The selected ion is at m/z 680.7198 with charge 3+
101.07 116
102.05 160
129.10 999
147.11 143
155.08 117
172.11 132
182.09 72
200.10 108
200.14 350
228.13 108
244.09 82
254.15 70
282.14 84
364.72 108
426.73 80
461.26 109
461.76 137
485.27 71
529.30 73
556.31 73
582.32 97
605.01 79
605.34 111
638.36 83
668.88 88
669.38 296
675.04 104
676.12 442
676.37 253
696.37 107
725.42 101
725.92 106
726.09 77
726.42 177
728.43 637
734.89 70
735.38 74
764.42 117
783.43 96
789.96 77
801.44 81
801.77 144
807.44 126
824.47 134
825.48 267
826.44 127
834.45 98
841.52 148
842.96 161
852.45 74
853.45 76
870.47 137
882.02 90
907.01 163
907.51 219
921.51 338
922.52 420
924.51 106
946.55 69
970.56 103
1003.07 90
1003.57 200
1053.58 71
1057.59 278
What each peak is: 147.11: y1 | 728.43: y6 | 364.72: y6 2+ | 841.52: y7 | 970.56: y8 | 1057.59: y9 | 529.30: y9 2+ | 842.96: y15 2+ | 907.01: y16 2+ | 605.01: y16 3+ | 228.13: b2 | 485.27: b4 | 556.31: b5 | 783.43: b7 | 870.47: b8 | 129.10: y1-H2O | 834.45: y15-NH3 2+ | 852.45: b8-H2O | 853.45: b8-NH3 | 426.73: b8-H2O 2+ | 200.14: a2 | 675.04: prec-NH3 3+ | 582.32: PKEVQ internal | 101.07: Imm-Q | 102.05: Imm-E | 605.34: y16 3+ isotope | 907.51: y16 2+ isotope
Assignment: NLKEALNSLSELPKEVQK
Certainty: 0.99
Mods: none
Theoretical neutral mass: 2039.1263 Da
Precursor mass error: +5.5 ppm
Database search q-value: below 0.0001
Taxon: Akkermansia muciniphila

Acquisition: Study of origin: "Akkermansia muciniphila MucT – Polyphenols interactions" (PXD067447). Sample origin: Akkermansia muciniphila ATCC BAA-835. The sample: strain: MucT (ATCC BAA-835); material: cells; medium: basal medium; treatment: vehicle control; time: 21 h. Digested with trypsin. Acquired on Orbitrap Exploris 480 with HCD.